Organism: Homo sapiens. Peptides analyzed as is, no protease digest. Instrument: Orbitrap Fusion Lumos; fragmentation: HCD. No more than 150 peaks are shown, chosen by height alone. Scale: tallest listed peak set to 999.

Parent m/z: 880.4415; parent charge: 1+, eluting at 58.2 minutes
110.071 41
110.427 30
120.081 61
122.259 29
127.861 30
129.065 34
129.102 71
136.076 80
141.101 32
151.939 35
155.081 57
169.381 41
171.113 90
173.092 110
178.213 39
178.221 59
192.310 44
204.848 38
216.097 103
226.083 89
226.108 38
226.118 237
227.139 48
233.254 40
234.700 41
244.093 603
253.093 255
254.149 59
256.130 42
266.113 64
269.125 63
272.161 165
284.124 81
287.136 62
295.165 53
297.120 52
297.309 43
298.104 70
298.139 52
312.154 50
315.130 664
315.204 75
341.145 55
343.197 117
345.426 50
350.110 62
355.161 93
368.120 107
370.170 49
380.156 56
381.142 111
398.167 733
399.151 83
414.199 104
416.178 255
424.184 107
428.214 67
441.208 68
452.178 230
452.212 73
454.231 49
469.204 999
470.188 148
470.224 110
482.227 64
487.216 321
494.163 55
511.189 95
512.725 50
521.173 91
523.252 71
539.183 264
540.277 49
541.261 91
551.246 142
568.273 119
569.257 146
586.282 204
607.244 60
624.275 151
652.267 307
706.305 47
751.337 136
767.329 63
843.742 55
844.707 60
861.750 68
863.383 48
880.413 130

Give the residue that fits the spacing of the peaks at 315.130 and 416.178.
Taking the difference yields 101.048, in agreement with threonine (T), residue mass 101.048.

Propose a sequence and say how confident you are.
NEATAVLY
ID confidence: 99%
Not ruled out: none

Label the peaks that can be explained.
136.076 imm(Y) | 155.081 internal-AT-H2O | 171.113 internal-AV | 173.092 internal-AT | 216.097 a2 | 244.093 b2 | 254.149 internal-TAV-H2O | 272.161 internal-TAV | 287.136 a3 | 295.165 y2 | 315.130 b3 | 343.197 internal-ATAV | 398.167 b4-H2O | 399.151 b4-NH3 | 416.178 b4 | 469.204 b5-H2O | 470.188 b5-NH3 | 487.216 b5 | 568.273 b6-H2O | 569.257 b6-NH3 | 586.282 b6

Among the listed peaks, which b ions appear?
b2, b3, b4, b5 and b6.

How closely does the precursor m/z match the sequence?
Using the theoretical m/z of 880.4411, one obtains an error of +0.5 ppm.

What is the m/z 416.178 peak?
You are looking at b4 at m/z 416.178, which corresponds to the first 4 residues (NEAT), charge 1+.